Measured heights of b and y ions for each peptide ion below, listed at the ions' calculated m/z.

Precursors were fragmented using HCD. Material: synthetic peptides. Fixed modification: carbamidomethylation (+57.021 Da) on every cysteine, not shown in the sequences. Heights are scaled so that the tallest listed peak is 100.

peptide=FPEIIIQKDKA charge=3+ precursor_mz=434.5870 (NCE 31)
218.150   31 y2+;
245.128   22 b2+;
295.169   3 y5++;
333.177   31 y3+;
351.711   19 y6++;
374.171   19 b3+;
408.253   25 y7++;
461.272   81 y4+;
464.795   36 y8++;
487.255   36 b4+;
529.316   36 y9++;
577.843   100 y10++;
589.330   67 y5+;
600.339   22 b5+;
702.414   89 y6+;
713.423   6 b6+;
815.499   61 y7+;
928.583   36 y8+;
1057.625   17 y9+

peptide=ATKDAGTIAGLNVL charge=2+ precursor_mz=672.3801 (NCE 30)
132.102   45 y1+;
173.092   11 b2+;
231.170   50 y2+;
345.213   18 y3+;
415.224   13 b9++;
416.214   22 b4+;
443.735   33 b10++;
487.251   25 b5+;
500.277   14 b11++;
544.273   9 b6+;
557.299   35 b12++;
586.338   26 y12++;
606.833   56 b13++;
758.404   54 b8+;
829.441   47 b9+;
886.463   100 b10+;
999.547   56 b11+;
1113.590   87 b12+

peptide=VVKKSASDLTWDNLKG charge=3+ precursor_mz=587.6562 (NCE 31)
199.144   38 b2+;
204.134   37 y2+;
216.134   1 y4++;
228.171   4 b4++;
317.218   8 y3+;
327.239   9 b3+;
350.721   2 b7++;
366.687   15 y6++;
408.235   45 b8++;
417.211   21 y7++;
431.261   20 y4+;
464.777   19 b9++;
473.753   2 y8++;
515.301   17 b10++;
546.288   58 y5+;
608.340   4 b11++;
613.403   3 b6+;
665.854   17 b12++;
700.435   6 b7+;
717.865   9 y13++;
722.875   15 b13++;
732.367   100 y6+;
779.417   9 b14++;
781.912   37 y14++;
815.462   25 b8+;
831.446   42 y15++;
833.415   73 y7+;
928.546   20 b9+;
946.499   10 y8+;
1029.594   15 b10+;
1061.526   4 y9+;
1148.558   2 y10+;
1306.627   2 y12+

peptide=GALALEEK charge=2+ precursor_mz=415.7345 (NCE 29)
129.066   16 b2+;
147.113   7 y1+;
242.150   21 b3+;
276.155   25 y2+;
313.187   5 b4+;
351.705   9 y6++;
405.198   13 y3+;
518.282   55 y4+;
589.319   100 y5+;
702.403   42 y6+

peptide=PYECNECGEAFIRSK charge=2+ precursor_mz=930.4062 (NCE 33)
147.113   7 y1+;
261.123   100 b2+;
390.166   67 b3+;
390.246   59 y3+;
503.330   20 y4+;
550.197   33 b4+;
650.398   44 y5+;
664.240   10 b5+;
721.436   57 y6+;
735.827   18 y12++;
793.282   18 b6+;
800.348   29 y13++;
813.837   10 b13++;
850.478   15 y7+;
857.353   6 b14++;
881.880   36 y14++;
907.500   67 y8+;
1067.530   83 y9+;
1196.573   43 y10+;
1310.616   45 y11+;
1470.646   66 y12+;
1599.689   54 y13+;
1762.752   14 y14+

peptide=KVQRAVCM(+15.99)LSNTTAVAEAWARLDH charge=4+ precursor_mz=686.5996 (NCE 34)
156.077   100 y1+;
228.171   3 b2+;
271.104   9 y2+;
384.188   5 y3+;
397.211   3 b10+++;
399.206   14 y6++;
421.737   7 b7++;
434.725   12 y7++;
435.225   3 b11+++;
495.255   13 b8++;
499.246   7 y8++;
512.330   4 b4+;
534.765   13 y9++;
540.289   6 y4+;
551.797   12 b9++;
583.367   3 b5+;
584.299   9 y10++;
595.313   11 b10++;
611.326   26 y5+;
619.817   5 y11++;
652.334   15 b11++;
670.341   5 y12++;
682.436   9 b6+;
702.858   10 b12++;
735.370   6 b20+++;
753.382   10 b13++;
788.900   12 b14++;
797.405   34 y6+;
838.435   6 b15++;
868.442   41 y7+;
989.502   7 b8+;
997.485   31 y8+;
1068.522   42 y9+;
1167.591   12 y10+;
1189.618   3 b10+;
1238.628   6 y11+

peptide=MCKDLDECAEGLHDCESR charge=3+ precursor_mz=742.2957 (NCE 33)
175.119   16 y1+;
262.151   59 y2+;
292.078   63 b2+;
391.194   4 y3+;
402.159   66 y6++;
420.173   2 b3+;
458.701   7 y7++;
487.211   30 y8++;
526.696   4 b8++;
535.200   26 b4+;
551.224   58 y4+;
551.733   7 y9++;
562.214   3 b9++;
587.251   17 y10++;
648.284   10 b5+;
666.251   67 y5+;
667.267   39 y11++;
731.788   37 y12++;
763.311   8 b6+;
780.318   8 b13++;
789.301   48 y13++;
803.310   100 y6+;
837.831   4 b14++;
845.843   39 y14++;
892.354   3 b7+;
903.357   73 y15++;
916.394   19 y7+;
967.404   85 y16++;
973.416   73 y8+;
982.368   4 b16++;
1047.420   18 y17++;
1102.458   35 y9+;
1123.422   3 b9+;
1173.495   29 y10+;
1252.464   2 b10+;
1309.486   3 b11+;
1333.526   17 y11+;
1462.569   6 y12+

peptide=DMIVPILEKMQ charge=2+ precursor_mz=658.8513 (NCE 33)
147.076   39 y1+;
247.075   100 b2+;
278.117   2 y2+;
360.159   86 b3+;
406.212   13 y3+;
429.741   20 y7++;
459.227   8 b4+;
479.276   3 y8++;
535.254   7 y4+;
556.280   2 b5+;
648.339   10 y5+;
761.423   2 y6+;
858.475   43 y7+;
911.491   2 b8+;
957.544   7 y8+

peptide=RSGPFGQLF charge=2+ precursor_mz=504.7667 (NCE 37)
166.086   56 y1+;
199.611   2 b4++;
244.140   2 b2+;
273.145   2 b5++;
279.170   15 y2+;
301.162   13 b3+;
301.656   8 b6++;
365.685   1 b7++;
398.215   4 b4+;
422.227   2 b8++;
545.283   42 b5+;
602.305   31 b6+;
730.363   100 b7+;
843.447   13 b8+

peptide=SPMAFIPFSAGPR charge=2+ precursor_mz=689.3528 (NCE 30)
175.119   2 y1+;
185.092   8 b2+;
316.133   9 b3+;
366.195   2 y7++;
387.170   19 b4+;
400.230   2 y4+;
487.262   2 y5+;
534.238   21 b5+;
634.331   2 y6+;
645.837   2 y12++;
647.322   7 b6+;
731.383   100 y7+;
844.468   28 y8+;
991.536   37 y9+;
1062.573   25 y10+;
1193.614   12 y11+

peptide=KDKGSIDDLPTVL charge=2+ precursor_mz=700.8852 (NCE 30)
132.102   5 y1+;
231.170   30 y2+;
244.129   6 b2+;
332.218   3 y3+;
372.224   6 b3+;
429.271   51 y4+;
430.211   6 b8++;
486.753   11 b9++;
516.278   4 b5+;
535.280   14 b10++;
542.355   6 y5+;
585.804   38 b11++;
629.362   11 b6+;
635.338   29 b12++;
744.389   12 b7+;
859.416   24 b8+;
972.500   100 b9+;
1069.552   3 b10+;
1170.600   23 b11+;
1269.668   3 b12+

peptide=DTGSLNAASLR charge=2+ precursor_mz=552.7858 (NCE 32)
175.119   11 y1+;
217.082   30 b2+;
274.103   6 b3+;
288.203   5 y2+;
361.135   14 b4+;
372.722   2 y7++;
375.235   21 y3+;
446.272   37 y4+;
474.219   3 b5+;
517.309   45 y5+;
631.352   100 y6+;
659.299   2 b7+;
744.436   44 y7+;
831.468   24 y8+;
888.490   75 y9+

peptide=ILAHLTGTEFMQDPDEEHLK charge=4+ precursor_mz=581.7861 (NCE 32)
147.113   9 y1+;
227.175   9 b2+;
260.197   8 y2+;
385.688   1 y6++;
397.256   13 y3+;
404.240   1 b8++;
414.520   2 y10+++;
434.214   72 y7++;
435.271   15 b4+;
463.543   1 y11+++;
468.761   7 b9++;
491.727   9 y8++;
526.298   9 y4+;
542.295   3 b10++;
548.355   13 b5+;
555.757   6 y9++;
621.277   9 y10++;
649.403   7 b6+;
655.341   18 y5+;
694.811   3 y11++;
706.425   8 b7+;
770.368   19 y6+;
807.472   9 b8+;
867.421   100 y7+;
936.515   33 b9+;
964.441   5 b17++;
982.448   36 y8+;
1083.583   16 b10+;
1110.506   10 y9+;
1214.624   2 b11+;
1241.547   4 y10+

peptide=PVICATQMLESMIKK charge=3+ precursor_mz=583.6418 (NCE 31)
147.113   28 y1+;
197.128   48 b2+;
275.208   30 y2+;
310.213   7 b3+;
388.292   6 y3+;
424.749   8 y7++;
470.243   18 b4+;
490.269   7 y8++;
541.280   21 b5+;
606.364   39 y5+;
640.341   6 y11++;
642.328   8 b6+;
720.356   46 y12++;
735.407   100 y6+;
770.387   62 b7+;
776.898   63 y13++;
826.433   17 y14++;
848.491   65 y7+;
901.427   25 b8+;
979.531   59 y8+;
1107.590   8 y9+;
1279.675   14 y11+